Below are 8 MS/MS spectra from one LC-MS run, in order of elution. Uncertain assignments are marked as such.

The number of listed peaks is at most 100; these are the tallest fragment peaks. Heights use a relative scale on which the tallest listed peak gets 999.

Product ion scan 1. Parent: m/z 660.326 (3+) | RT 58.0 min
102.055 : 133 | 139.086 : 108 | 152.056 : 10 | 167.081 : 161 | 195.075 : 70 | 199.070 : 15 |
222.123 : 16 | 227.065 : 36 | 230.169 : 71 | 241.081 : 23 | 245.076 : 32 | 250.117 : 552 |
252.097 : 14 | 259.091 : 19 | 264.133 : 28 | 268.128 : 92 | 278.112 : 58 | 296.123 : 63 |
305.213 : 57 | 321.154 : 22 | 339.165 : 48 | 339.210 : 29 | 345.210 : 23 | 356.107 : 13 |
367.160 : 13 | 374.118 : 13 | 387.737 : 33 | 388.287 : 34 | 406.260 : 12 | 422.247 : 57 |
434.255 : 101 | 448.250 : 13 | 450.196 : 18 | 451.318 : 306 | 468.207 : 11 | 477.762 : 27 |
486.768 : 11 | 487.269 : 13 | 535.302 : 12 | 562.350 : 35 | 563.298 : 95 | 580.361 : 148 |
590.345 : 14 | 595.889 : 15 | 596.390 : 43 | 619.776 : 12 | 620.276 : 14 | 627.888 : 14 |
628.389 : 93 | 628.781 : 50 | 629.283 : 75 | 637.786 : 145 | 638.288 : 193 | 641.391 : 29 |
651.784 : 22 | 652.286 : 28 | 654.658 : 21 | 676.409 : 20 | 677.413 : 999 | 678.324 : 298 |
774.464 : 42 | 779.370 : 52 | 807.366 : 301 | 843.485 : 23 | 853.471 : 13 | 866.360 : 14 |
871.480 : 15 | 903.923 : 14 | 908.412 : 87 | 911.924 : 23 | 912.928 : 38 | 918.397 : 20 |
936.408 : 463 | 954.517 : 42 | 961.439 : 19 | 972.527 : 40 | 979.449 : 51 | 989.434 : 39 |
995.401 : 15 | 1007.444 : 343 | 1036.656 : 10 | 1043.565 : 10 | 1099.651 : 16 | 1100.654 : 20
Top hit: [+304.2071]-EEDEEAES[-18.0106]PPEK[+304.2071]
Confidence: fairly confident, 90%
Intensity explained: 69%
Backbone bonds with an ion: 11 of 11
Fragment assignments: 102.055 imm(E) | 139.086 S[-18.0106]P-CO internal | 167.081 S[-18.0106]P internal | 199.070 ES[-18.0106] internal | 227.065 ED-H2O internal | 241.081 EE-H2O internal | 245.076 ED internal | 259.091 EE internal | 264.133 S[-18.0106]PP internal | 278.112 ES[-18.0106]P-H2O internal | 296.123 ES[-18.0106]P internal | 305.213 tag ion | 339.210 y3++ | 356.107 EDE-H2O internal | 367.160 AES[-18.0106]P internal | 374.118 EDE internal | 387.737 y4++ | 406.260 a1+ | 422.247 y5++ | 434.255 b1+ | 451.318 y1+ | 477.762 y6-H2O++ | 486.768 y6++ | 487.269 y6++ isotope | 535.302 a2+ | 562.350 y2-H2O+ | 563.298 b2+ | 580.361 y2+ | 677.413 y3+ | 678.324 b3+ | 774.464 y4+ | 779.370 a4+ | 807.366 b4+ | 843.485 y5+ | 908.412 a5+ | 918.397 b5-H2O+ | 936.408 b5+ | 954.517 y6-H2O+ | 972.527 y6+ | 979.449 a6+ | 989.434 b6-H2O+ | 1007.444 b6+ | 1043.565 y7+

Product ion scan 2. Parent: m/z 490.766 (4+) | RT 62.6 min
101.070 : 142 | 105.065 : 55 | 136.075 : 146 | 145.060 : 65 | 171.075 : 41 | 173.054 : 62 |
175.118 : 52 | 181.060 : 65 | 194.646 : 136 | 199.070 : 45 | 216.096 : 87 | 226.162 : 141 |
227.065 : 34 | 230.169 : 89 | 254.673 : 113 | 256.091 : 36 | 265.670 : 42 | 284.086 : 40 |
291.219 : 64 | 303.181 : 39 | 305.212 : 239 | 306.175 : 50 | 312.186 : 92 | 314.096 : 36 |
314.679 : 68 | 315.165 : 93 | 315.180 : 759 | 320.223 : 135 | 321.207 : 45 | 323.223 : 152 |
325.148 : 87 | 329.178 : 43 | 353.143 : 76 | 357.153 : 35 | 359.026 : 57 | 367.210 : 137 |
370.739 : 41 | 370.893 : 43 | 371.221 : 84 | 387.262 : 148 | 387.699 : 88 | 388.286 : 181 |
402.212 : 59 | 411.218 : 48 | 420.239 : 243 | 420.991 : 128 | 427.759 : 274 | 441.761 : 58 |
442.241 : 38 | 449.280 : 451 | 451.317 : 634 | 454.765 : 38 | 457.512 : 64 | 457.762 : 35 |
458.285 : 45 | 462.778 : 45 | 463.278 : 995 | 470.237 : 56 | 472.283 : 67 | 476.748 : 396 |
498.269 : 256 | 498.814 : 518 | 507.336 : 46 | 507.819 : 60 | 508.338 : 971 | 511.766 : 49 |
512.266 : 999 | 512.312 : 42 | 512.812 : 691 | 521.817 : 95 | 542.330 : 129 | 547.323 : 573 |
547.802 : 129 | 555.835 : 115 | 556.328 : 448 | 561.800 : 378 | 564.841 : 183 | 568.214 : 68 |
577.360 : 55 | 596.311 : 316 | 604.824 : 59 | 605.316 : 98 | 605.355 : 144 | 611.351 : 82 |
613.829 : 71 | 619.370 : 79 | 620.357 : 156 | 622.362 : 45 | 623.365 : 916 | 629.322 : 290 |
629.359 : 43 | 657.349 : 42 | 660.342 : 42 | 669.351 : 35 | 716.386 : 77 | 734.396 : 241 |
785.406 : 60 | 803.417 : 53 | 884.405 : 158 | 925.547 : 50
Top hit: [+304.2071]-S[+79.9663]RPLNAVSQDGK[+304.2071]
Confidence: confident, 99%
Intensity explained: 55%
Backbone bonds with an ion: 7 of 11
Fragment assignments: 101.070 imm(Q) | 145.060 DG-CO internal | 173.054 DG internal | 216.096 SQ internal | 226.162 y1++ | 254.673 y2++ | 265.670 b2-H3PO4++ | 303.181 y3-H2O++ | 305.212 tag ion | 312.186 y3++ | 315.165 VSQ internal | 367.210 y4-H2O++ | 370.739 b4-H3PO4++ | 411.218 b4-NH3++ | 427.759 b5-H3PO4++ | 451.317 y1+ | 463.278 b6-H3PO4++ | 476.748 b5++ | 508.338 y2+ | 512.266 b6++ | 512.812 b7-H3PO4++ | 556.328 b8-H3PO4++ | 561.800 b7++ | 596.311 b8-H2O++ | 605.316 b8++ | 605.355 y3-H2O+ | 620.357 b9-H3PO4++ | 623.365 y3+ | 660.342 b9-H2O++ | 669.351 b9++ | 734.396 y4-NH3+ | 925.547 b6-H3PO4+

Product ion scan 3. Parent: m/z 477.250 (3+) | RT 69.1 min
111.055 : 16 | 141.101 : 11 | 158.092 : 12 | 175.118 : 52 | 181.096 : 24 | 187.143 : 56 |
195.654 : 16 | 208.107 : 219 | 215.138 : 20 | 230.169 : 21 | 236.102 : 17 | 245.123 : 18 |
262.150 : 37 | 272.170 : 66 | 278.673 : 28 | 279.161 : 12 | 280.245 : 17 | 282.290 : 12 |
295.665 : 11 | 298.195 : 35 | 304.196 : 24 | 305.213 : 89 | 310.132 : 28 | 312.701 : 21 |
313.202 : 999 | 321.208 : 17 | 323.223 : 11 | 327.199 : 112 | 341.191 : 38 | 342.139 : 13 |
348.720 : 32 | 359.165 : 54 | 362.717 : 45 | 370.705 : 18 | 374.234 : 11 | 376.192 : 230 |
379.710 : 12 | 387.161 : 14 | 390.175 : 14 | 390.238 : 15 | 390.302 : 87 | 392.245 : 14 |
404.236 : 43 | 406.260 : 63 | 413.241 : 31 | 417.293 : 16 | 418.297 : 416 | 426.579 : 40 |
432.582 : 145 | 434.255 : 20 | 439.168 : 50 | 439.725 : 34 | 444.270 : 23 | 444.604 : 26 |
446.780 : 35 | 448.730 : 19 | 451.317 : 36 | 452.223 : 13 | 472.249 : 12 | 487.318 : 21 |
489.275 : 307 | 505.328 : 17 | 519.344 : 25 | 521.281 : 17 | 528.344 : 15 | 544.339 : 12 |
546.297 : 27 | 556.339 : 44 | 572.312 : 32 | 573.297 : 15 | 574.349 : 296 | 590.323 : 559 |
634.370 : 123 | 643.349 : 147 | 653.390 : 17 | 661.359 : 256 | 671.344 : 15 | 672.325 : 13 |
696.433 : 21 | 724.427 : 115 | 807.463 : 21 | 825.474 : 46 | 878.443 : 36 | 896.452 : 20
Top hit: [+304.2071]-LSS[+79.9663]PATLNSR
Confidence: confident, 98%
Intensity explained: 48%
Backbone bonds with an ion: 9 of 9
Fragment assignments: 158.092 y1-NH3+ | 175.118 y1+ | 187.143 TL-CO internal | 215.138 TL internal | 245.123 y2-NH3+ | 262.150 y2+ | 295.665 y5++ | 305.213 tag ion | 359.165 y3-NH3+ | 370.705 y7-H2O++ | 376.192 y3+ | 379.710 y7++ | 390.302 a1+ | 418.297 b1+ | 472.249 y4-NH3+ | 487.318 b2-H2O+ | 489.275 y4+ | 505.328 b2+ | 572.312 y5-H2O+ | 573.297 y5-NH3+ | 574.349 b3-H3PO4+ | 590.323 y5+ | 643.349 y6-H2O+ | 661.359 y6+ | 672.325 b3+

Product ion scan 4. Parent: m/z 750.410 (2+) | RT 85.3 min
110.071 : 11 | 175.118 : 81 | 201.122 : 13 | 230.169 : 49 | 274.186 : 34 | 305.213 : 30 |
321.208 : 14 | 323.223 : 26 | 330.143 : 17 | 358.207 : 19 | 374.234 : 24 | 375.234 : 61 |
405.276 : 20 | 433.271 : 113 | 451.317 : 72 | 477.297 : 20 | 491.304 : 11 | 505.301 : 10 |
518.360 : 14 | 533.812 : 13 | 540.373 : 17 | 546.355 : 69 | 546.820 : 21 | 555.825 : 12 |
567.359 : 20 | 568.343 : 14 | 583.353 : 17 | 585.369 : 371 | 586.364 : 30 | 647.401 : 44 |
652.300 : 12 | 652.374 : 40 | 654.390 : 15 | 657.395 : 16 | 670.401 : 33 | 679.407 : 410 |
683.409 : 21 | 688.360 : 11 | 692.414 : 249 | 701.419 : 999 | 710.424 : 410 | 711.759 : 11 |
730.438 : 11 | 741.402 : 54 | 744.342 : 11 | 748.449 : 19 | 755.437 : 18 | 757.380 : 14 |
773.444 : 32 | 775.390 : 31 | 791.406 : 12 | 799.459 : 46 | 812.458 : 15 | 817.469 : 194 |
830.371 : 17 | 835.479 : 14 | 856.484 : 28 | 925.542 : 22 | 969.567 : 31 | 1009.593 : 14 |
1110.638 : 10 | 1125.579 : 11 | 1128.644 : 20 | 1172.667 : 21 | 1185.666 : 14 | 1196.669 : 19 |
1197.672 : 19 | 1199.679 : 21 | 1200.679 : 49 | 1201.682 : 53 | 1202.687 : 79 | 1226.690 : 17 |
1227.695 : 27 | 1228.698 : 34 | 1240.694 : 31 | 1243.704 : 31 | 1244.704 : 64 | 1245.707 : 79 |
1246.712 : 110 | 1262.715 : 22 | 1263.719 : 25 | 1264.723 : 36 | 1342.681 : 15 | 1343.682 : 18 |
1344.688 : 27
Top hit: [+304.2071]-QITTS[+79.9663]PITVR
Confidence: confident, 99%
Intensity explained: 47%
Backbone bonds with an ion: 8 of 9
Fragment assignments: 175.118 y1+ | 201.122 TV internal | 274.186 y2+ | 305.213 tag ion | 358.207 y3-NH3+ | 375.234 y3+ | 405.276 a1+ | 433.271 b1+ | 518.360 a2+ | 546.355 b2+ | 567.359 y5-H2O+ | 568.343 y5-NH3+ | 585.369 y5+ | 647.401 b3+ | 654.390 y6-H3PO4+ | 701.419 parent-H3PO4++ | 730.438 b4-H2O+ | 741.402 parent-H2O++ | 748.449 b4+ | 755.437 y7-H3PO4+ | 817.469 b5-H3PO4+ | 856.484 y8-H3PO4+ | 969.567 y9-H3PO4+ | 1125.579 b7+ | 1128.644 b8-H3PO4+

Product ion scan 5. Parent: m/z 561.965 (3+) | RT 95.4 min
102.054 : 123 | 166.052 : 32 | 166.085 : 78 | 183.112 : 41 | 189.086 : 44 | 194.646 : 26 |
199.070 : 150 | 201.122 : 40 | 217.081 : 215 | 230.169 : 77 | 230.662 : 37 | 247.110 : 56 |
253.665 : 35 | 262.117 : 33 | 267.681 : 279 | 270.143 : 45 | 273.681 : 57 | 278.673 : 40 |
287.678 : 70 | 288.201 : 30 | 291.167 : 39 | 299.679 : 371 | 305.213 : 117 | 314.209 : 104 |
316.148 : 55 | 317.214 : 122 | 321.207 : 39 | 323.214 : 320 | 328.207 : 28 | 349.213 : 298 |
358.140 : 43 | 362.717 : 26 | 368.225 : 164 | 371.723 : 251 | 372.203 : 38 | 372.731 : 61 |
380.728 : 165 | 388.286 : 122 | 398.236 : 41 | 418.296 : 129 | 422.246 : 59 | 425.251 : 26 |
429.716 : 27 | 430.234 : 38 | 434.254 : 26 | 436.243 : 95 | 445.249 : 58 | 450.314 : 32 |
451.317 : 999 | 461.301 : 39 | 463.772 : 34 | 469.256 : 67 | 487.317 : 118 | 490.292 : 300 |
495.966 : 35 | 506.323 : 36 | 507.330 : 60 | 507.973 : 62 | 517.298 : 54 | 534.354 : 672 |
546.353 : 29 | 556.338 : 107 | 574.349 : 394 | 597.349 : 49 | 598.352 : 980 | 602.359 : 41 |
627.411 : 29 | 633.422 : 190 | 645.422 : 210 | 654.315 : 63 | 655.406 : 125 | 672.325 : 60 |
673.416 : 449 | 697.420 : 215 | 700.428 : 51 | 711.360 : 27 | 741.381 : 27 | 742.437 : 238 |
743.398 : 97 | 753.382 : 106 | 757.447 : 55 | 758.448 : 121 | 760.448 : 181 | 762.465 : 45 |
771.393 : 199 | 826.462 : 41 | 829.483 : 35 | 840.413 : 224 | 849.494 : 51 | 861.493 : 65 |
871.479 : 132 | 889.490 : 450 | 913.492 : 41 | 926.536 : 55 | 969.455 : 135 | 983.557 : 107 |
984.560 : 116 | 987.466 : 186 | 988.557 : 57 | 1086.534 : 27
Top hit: [+304.2071]-IS[+79.9663]SVSEVM[+15.9949]K[+304.2071]
Confidence: fairly confident, 95%
Intensity explained: 63%
Backbone bonds with an ion: 7 of 8
Fragment assignments: 102.054 imm(E) | 189.086 SE-CO internal | 199.070 SE-H2O internal | 217.081 SE internal | 247.110 VM[+15.9949] internal | 267.681 y2-CH4SO++ | 291.167 y2-NH3++ | 299.679 y2++ | 305.213 tag ion | 316.148 VSE internal | 317.214 y3-CH4SO++ | 349.213 y3++ | 418.296 b1+ | 451.317 y1+ | 487.317 b2-H3PO4+ | 534.354 y2-CH4SO+ | 574.349 b3-H3PO4+ | 598.352 y2+ | 633.422 y3-CH4SO+ | 654.315 b3-H2O+ | 672.325 b3+ | 673.416 b4-H3PO4+ | 697.420 y3+ | 743.398 a4+ | 753.382 b4-H2O+ | 760.448 b5-H3PO4+ | 762.465 y4-CH4SO+ | 771.393 b4+ | 826.462 y4+ | 840.413 b5-H2O+ | 849.494 y5-CH4SO+ | 889.490 b6-H3PO4+ | 913.492 y5+ | 969.455 b6-H2O+ | 987.466 b6+ | 988.557 b7-H3PO4+ | 1086.534 b7+

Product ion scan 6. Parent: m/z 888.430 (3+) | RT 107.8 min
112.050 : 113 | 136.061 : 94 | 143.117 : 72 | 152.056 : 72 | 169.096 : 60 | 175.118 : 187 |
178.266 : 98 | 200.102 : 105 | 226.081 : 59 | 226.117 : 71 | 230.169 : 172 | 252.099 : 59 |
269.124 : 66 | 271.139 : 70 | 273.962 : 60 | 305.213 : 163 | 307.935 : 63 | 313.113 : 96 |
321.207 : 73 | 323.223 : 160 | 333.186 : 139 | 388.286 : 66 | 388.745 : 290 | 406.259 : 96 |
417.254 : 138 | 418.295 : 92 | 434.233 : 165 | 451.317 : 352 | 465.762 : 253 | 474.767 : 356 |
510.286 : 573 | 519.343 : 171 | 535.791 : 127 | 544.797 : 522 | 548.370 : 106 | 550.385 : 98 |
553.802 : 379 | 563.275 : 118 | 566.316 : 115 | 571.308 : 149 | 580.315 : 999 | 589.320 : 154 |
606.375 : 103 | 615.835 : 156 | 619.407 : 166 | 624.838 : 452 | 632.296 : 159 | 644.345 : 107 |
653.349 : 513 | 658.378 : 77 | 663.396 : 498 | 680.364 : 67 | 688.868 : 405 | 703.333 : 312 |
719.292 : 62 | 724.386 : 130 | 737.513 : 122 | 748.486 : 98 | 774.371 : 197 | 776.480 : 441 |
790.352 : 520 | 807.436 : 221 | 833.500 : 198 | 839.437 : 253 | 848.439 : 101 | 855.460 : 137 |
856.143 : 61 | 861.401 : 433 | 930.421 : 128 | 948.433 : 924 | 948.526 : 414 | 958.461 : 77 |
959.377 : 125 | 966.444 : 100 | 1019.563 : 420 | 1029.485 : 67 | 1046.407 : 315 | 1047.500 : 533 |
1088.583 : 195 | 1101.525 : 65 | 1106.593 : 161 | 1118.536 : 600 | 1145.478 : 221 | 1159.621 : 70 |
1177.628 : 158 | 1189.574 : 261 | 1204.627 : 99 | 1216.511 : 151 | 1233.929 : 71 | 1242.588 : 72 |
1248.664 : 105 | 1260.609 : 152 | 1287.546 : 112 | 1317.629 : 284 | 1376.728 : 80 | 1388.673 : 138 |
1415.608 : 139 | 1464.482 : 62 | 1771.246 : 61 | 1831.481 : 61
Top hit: [+304.2071]-TLSGLGDASAAGAAAVSSAAS[+79.9663]ETGTR
Confidence: confident, 99%
Intensity explained: 47%
Backbone bonds with an ion: 20 of 25
Fragment assignments: 175.118 y1+ | 200.102 AAG internal | 271.139 AAGA internal | 305.213 tag ion | 333.186 y3+ | 406.259 b1+ | 434.233 y4+ | 519.343 b2+ | 563.275 y5+ | 606.375 b3+ | 632.296 y6-H3PO4+ | 663.396 b4+ | 703.333 y7-H3PO4+ | 748.486 a5+ | 774.371 y8-H3PO4+ | 776.480 b5+ | 833.500 b6+ | 861.401 y9-H3PO4+ | 948.433 y10-H3PO4+ | 948.526 b7+ | 959.377 y9+ | 1019.563 b8+ | 1046.407 y10+ | 1047.500 y11-H3PO4+ | 1088.583 b9-H2O+ | 1106.593 b9+ | 1118.536 y12-H3PO4+ | 1145.478 y11+ | 1159.621 b10-H2O+ | 1177.628 b10+ | 1189.574 y13-H3PO4+ | 1216.511 y12+ | 1248.664 b11+ | 1260.609 y14-H3PO4+ | 1287.546 y13+ | 1317.629 y15-H3PO4+ | 1376.728 b13+ | 1388.673 y16-H3PO4+ | 1415.608 y15+

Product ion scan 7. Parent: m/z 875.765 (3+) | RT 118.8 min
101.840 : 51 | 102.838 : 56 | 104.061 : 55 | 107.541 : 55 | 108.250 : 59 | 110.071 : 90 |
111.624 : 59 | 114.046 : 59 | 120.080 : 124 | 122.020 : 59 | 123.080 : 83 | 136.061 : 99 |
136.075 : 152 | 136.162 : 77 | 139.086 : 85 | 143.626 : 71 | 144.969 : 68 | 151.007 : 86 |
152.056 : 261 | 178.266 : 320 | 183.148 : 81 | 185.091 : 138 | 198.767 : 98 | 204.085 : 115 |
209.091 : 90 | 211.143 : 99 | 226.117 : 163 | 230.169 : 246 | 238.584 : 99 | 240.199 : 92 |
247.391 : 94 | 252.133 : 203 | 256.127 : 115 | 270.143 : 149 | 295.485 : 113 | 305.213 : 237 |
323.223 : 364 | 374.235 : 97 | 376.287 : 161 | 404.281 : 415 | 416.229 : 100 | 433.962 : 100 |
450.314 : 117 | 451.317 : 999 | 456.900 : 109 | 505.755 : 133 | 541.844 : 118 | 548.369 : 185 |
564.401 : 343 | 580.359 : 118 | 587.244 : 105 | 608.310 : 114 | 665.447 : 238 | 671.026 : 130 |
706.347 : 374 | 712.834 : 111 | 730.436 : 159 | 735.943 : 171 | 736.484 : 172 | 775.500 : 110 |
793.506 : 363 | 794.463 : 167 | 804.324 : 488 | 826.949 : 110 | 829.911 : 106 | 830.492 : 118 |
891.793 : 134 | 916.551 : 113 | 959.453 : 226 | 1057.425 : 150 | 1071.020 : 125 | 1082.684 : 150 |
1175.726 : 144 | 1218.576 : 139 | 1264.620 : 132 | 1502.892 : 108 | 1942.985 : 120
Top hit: [+304.2071]-S[+79.9663]TC[+57.0215]APSS[+79.9663]PPTPATLGATIK[+304.2071]
Confidence: tentative, 50%
Runners-up: [+304.2071]-ST[+79.9663]C[+57.0215]APSS[+79.9663]PPTPATLGATIK[+304.2071], doubtful, 20%; [+304.2071]-S[+79.9663]TC[+57.0215]APS[+79.9663]SPPTPATLGATIK[+304.2071], doubtful, 15%; [+304.2071]-ST[+79.9663]C[+57.0215]APS[+79.9663]SPPTPATLGATIK[+304.2071], doubtful, 5%
Fragment assignments (top candidate): 252.133 TPA-H2O internal | 256.127 APS internal | 270.143 TPA internal | 305.213 tag ion | 451.317 y1+ | 564.401 y2+ | 665.447 y3+ | 706.347 b4-H3PO4+ | 735.943 y12++ | 736.484 y4+ | 775.500 y5-H2O+ | 793.506 y5+ | 804.324 b4+ | 1057.425 b7-H3PO4+ | 1175.726 y9+

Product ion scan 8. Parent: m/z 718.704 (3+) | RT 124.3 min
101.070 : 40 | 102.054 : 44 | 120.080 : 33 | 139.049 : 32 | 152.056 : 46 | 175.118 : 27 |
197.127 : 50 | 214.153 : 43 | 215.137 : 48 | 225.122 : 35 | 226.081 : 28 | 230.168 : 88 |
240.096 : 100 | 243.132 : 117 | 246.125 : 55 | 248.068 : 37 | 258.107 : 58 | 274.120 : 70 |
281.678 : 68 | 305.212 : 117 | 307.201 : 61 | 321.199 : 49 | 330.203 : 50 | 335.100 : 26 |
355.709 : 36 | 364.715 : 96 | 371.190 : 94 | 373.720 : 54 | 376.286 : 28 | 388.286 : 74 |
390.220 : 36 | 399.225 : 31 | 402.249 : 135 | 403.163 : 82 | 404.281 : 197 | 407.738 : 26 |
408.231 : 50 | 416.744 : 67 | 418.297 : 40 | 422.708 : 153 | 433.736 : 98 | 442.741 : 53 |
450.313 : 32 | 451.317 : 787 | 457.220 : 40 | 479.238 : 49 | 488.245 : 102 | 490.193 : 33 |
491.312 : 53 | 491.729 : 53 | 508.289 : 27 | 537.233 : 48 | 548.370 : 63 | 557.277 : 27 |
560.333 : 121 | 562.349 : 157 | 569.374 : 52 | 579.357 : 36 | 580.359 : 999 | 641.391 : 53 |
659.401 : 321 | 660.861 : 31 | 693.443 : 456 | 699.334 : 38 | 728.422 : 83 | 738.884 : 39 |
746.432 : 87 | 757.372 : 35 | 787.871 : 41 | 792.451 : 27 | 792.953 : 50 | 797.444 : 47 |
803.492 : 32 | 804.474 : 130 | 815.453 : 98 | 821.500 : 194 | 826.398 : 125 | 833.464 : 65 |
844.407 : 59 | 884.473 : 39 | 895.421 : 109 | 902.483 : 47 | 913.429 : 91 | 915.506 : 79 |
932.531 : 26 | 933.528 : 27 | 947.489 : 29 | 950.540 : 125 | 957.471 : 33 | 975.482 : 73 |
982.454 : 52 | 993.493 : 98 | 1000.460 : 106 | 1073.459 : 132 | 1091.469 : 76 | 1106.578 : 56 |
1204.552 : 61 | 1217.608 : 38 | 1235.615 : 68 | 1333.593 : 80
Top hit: [+304.2071]-VSS[+79.9663]VSSC[+57.0215]LEQLEK[+304.2071]
Confidence: fairly confident, 95%
Intensity explained: 66%
Backbone bonds with an ion: 10 of 12
Fragment assignments: 101.070 imm(Q) | 102.054 imm(E) | 215.137 LE-CO internal | 225.122 LE-H2O internal | 240.096 EQ-H2O internal | 243.132 LE internal | 246.125 C[+57.0215]L-CO internal | 248.068 SC[+57.0215] internal | 258.107 EQ internal | 274.120 C[+57.0215]L internal | 281.678 y2-H2O++ | 305.212 tag ion | 335.100 SSC[+57.0215] internal | 371.190 LEQ internal | 376.286 a1+ | 402.249 y4-H2O++ | 403.163 C[+57.0215]LE internal | 404.281 b1+ | 451.317 y1+ | 490.193 SC[+57.0215]LE internal | 491.312 b2+ | 560.333 b3-H3PO4+ | 562.349 y2-H2O+ | 580.359 y2+ | 659.401 b4-H3PO4+ | 693.443 y3+ | 746.432 b5-H3PO4+ | 757.372 b4+ | 803.492 y4-H2O+ | 804.474 y4-NH3+ | 821.500 y4+ | 826.398 b5-H2O+ | 833.464 b6-H3PO4+ | 844.407 b5+ | 913.429 b6-H2O+ | 932.531 y5-H2O+ | 933.528 y5-H2O+ isotope | 950.540 y5+ | 993.493 b7-H3PO4+ | 1073.459 b7-H2O+ | 1091.469 b7+ | 1106.578 b8-H3PO4+ | 1204.552 b8+ | 1235.615 b9-H3PO4+ | 1333.593 b9+

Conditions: Sample conditions: fraction: 1. Cleavage enzyme: trypsin. Fragmentation used: HCD.